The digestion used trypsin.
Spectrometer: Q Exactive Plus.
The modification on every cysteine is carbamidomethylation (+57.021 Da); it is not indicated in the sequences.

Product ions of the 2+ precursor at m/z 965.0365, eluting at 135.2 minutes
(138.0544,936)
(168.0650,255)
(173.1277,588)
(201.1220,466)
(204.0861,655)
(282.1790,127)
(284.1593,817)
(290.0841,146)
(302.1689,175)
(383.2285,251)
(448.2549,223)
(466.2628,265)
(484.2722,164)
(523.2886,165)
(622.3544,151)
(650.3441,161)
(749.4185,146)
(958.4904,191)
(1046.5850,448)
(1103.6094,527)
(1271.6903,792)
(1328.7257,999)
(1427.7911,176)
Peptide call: TVTVTVGPAGPTVVDFQLK
ID confidence: confident, 99%
Competing matches: none found
Molecular formula: C88H145N21O27
Theoretical neutral mass: 1928.0619 Da
Precursor mass error: -1.8 ppm
Measured neutral mass: 1928.058 Da
Order not shown by the fragments: T1-V2, V4-T5, P8-A9, P11-V13, D15-K19
Fragment assignments: a2 173.1277 | b2 201.1220 | b3-H2O 284.1593 | b3 302.1689 | b4-H2O 383.2285 | b5-H2O 484.2722 | int. PAGPTV 523.2886 | y5 650.3441 | y6 749.4185 | y9 1046.5850 | y10 1103.6094 | y12 1271.6903 | y13 1328.7257 | y14 1427.7911